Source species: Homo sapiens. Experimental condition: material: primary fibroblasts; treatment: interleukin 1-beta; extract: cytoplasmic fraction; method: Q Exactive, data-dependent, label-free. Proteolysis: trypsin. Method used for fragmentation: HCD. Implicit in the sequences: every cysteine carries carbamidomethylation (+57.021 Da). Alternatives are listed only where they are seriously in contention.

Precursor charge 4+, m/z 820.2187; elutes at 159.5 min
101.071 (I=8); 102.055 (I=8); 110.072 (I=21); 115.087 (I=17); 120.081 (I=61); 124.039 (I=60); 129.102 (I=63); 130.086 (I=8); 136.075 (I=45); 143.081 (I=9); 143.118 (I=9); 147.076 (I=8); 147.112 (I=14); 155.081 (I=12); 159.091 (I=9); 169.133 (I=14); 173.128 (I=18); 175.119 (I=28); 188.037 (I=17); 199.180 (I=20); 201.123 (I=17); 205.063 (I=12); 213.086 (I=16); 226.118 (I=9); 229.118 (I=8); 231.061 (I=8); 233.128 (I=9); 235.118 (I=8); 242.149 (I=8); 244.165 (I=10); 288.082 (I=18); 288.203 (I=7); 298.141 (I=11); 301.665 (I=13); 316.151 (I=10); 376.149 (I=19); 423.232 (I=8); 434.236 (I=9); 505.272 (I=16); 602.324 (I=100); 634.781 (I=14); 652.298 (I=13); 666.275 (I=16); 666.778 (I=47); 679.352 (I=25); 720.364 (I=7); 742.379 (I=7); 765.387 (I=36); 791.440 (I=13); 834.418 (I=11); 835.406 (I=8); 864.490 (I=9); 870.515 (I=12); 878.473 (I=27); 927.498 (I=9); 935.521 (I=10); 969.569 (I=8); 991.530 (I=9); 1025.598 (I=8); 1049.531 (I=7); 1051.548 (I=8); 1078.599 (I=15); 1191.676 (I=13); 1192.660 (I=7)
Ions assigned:
175.119	y1 +R
434.236	y4 +TTG
505.272	y5 +A
602.324	y6 +P
301.665	y6^2
765.387	y7 +Y
878.473	y8 +L
1078.599	y10 +SI
1191.676	y11 +L
205.063	b2 +GM(+15.99)
927.498	b9
120.081	imm(F)
136.075	imm(Y)
Putative peptide: GM(+15.99)PVTARVVFVFGPDKKLKLSILYPATTGR
Estimated probability: 0.90
PTMs: oxidation on M2
Molecular formula: C152H249N39O39S
Calculated monoisotopic mass: 3276.8421 Da
Precursor mass error: +1.1 ppm
Explained intensity: 35%
Bond coverage: 10 of 29
Source protein: Peroxiredoxin-6 (PRDX6, P30041)
Residues: 126-155
Organism: Homo sapiens
Precursor neutral mass: 3276.846 Da
Stretches of unproven order: G1-M2, P3-V9, F10-K19, S21-I22, T27-G29